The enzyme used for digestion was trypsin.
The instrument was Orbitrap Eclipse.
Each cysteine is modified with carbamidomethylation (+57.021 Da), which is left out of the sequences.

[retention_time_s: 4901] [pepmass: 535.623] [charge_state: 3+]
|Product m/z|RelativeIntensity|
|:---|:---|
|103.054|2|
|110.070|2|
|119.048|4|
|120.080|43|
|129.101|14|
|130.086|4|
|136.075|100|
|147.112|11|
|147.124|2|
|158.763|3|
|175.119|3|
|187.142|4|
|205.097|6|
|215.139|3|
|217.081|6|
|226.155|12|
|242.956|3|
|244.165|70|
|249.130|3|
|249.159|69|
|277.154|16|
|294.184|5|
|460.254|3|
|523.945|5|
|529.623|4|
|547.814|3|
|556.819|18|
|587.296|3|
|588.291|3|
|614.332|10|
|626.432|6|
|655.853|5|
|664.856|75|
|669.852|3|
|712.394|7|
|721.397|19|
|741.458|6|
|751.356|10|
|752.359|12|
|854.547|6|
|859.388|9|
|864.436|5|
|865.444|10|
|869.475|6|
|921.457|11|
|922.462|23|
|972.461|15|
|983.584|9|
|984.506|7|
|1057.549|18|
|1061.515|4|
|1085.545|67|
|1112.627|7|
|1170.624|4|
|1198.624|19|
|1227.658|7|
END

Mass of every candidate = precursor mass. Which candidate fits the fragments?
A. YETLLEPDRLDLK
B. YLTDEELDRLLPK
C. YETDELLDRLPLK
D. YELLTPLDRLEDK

Choice B (YLTDEELDRLLPK). The number of matched b and y ions is 2 for A, 13 for B, 5 for C and 2 for D.

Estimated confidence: very high, 99%
Peaks accounted for:
- imm. Y, 136.075
- y(11)^2, 664.856
- y(2), 244.165
- a(2), 249.159
- y(12)^2, 721.397
- y(9)^2, 556.819
- b(2), 277.154
- y(1)-H2O, 129.101
- y(2)-H2O, 226.155
- y(1), 147.112
- y(10)^2, 614.332
- y(8), 983.584
- y(10), 1227.658
- y(9), 1112.627
- y(12)-H2O^2, 712.394
- y(6), 741.458
- int(TD), 217.081
- y(5), 626.432
- y(7), 854.547
- y(11)-H2O^2, 655.853
- int(LT-CO), 187.142
- p-H2O^3, 529.623
- y(1)-NH3, 130.086
- y(9)-H2O^2, 547.814
- int(LT), 215.139